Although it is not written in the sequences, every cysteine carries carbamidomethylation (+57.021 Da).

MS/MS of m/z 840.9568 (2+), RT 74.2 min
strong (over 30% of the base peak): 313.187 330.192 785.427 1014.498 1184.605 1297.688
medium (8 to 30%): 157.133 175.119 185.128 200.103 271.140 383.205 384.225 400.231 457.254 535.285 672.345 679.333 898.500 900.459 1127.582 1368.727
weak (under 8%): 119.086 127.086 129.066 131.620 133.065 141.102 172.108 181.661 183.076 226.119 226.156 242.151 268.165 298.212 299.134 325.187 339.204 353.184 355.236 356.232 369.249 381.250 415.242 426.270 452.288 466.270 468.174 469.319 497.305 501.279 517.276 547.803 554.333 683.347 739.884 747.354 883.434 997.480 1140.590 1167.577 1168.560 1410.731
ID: LAQALGINDLGNTPQR, 99%
Elemental formula: C71H121N23O24
Theoretical neutral mass: 1679.8955 Da
Error: +2.1 ppm
Matched intensity: 66%
Bonds covered: 12 of 15
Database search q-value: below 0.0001
Source protein: ATPase BagB (bagB, I6Y498)
Protein positions: 61-76
Taxon: Mycobacterium tuberculosis
Measured neutral mass: 1679.899 Da
Order taken from the database: L1-A2, G11-N12, P14-Q15
Annotation: 157.13: a(2) | 172.11: int. AQ-28 | 175.12: y(1) | 185.13: b(2) | 200.10: int. AQ | 226.12: int. PQ | 242.15: int. ALG | 271.14: int. AQA | 313.19: b(3) | 355.24: int. ALGI | 356.23: a(4) | 383.21: y(3)-17 | 384.23: b(4) | 400.23: y(3) | 497.31: b(5) | 501.28: y(4) | 554.33: b(6) | 672.35: y(6) | 739.88: y(14)-18^2 | 785.43: y(7) | 883.43: y(8)-17 | 900.46: y(8) | 997.48: y(9)-17 | 1014.50: y(9) | 1127.58: y(10) | 1167.58: y(11)-17 | 1184.61: y(11) | 1297.69: y(12) | 1368.73: y(13)

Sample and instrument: The sample analysed here came from Mycobacterium tuberculosis H37Rv. Digestion was done with trypsin. Instrument: Orbitrap Eclipse.